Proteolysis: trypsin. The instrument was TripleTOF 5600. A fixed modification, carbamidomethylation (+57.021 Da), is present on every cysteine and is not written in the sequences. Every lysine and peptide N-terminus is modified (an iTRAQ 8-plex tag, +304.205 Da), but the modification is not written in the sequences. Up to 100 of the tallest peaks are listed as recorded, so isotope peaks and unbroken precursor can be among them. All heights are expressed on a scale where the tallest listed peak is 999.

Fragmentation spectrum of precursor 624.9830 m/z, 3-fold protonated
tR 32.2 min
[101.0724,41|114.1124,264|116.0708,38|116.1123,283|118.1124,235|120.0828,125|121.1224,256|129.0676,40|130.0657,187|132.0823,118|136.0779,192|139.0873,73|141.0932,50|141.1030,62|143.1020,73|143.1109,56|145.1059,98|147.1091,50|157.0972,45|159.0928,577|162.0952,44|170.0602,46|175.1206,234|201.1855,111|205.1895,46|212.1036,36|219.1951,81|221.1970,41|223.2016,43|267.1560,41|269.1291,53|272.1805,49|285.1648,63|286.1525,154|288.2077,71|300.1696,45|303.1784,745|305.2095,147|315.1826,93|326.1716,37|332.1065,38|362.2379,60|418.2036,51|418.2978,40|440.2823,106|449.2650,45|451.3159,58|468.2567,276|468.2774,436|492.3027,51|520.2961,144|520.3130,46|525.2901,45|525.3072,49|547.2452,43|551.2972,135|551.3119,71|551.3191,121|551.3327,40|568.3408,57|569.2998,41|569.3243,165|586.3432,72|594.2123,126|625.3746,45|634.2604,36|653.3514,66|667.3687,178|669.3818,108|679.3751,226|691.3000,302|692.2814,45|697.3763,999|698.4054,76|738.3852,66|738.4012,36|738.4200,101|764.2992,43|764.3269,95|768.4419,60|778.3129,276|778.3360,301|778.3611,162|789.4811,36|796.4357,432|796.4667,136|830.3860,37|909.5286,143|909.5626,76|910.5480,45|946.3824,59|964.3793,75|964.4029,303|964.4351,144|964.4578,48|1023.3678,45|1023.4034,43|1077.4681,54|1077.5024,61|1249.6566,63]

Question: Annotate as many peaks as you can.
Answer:
m/z 101.0724: immonium Q
m/z 114.1124: tag reporter
m/z 116.1123: tag reporter
m/z 118.1124: tag reporter
m/z 121.1224: tag reporter
m/z 136.0779: immonium Y
m/z 159.0928: immonium W
m/z 175.1206: y1
m/z 285.1648: y2-H2O
m/z 286.1525: y2-NH3
m/z 300.1696: internal LW
m/z 303.1784: y2
m/z 332.1065: internal SED
m/z 418.2036: y3
m/z 440.2823: a1
m/z 468.2774: b1
m/z 547.2452: y4
m/z 551.3119: b2-H2O
m/z 569.3243: b2
m/z 669.3818: a3
m/z 679.3751: b3-H2O
m/z 691.3000: y6
m/z 697.3763: b3
m/z 778.3360: y7
m/z 796.4357: b4
m/z 909.5286: b5
m/z 946.3824: y8-H2O
m/z 964.4029: y8
m/z 1077.5024: y9

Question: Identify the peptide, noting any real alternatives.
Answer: YTQVLWSGSEDQR
Confidence: 99%

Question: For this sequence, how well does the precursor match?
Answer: Taking 624.9846 as the calculated m/z, the error equals -2.6 ppm.

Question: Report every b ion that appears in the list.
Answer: b1, b2, b3, b4 and b5.